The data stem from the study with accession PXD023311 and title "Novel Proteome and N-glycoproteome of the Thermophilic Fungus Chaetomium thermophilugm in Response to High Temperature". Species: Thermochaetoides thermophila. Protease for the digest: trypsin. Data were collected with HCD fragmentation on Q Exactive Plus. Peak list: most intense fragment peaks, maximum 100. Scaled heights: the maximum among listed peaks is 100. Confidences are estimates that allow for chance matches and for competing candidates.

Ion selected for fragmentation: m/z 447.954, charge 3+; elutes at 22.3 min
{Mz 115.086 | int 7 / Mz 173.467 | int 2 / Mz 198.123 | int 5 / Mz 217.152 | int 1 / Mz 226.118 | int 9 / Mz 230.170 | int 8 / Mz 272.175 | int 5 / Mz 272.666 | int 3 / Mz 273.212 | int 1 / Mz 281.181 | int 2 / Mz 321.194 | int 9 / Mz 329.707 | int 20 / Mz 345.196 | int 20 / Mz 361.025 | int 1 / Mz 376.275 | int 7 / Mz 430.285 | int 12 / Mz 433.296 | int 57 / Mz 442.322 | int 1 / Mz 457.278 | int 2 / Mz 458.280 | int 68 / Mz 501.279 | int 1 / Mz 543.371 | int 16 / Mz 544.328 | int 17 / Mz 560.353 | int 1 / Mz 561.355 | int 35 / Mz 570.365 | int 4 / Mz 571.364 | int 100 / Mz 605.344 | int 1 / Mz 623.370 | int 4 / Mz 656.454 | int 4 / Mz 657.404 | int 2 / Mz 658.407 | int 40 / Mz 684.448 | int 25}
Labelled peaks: 376.275 [y1+] | 433.296 [y2+] | 217.152 [y2++] | 561.355 [y3+] | 281.181 [y3++] | 658.407 [y4+] | 329.707 [y4++] | 345.196 [b1+] | 458.280 [b2+] | 571.364 [b3+] | 684.448 [b4+] | 544.328 [y3-NH3+] | 272.666 [y3-NH3++] | 321.194 [y4-NH3++] | 430.285 [a2+] | 543.371 [a3+] | 656.454 [a4+] | 198.123 [int PQ-CO] | 226.118 [int PQ] | 230.170 [tag ion]
Top hit: [TMT6plex]-DLIIPQGK[TMT6plex] (confidence 0.99)
Mods: a TMT 6/10/11-plex tag on the N-terminus and a TMT 6/10/11-plex tag on K8; Theoretical neutral mass: 1340.8433 Da; Explained intensity: 93%; Cleavages seen: 7 of 7; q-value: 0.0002; Source protein: Alcohol dehydrogenase-like protein (CTHT_0049370, G0SB93); Species: Chaetomium thermophilum; Residues the ladder does not order: none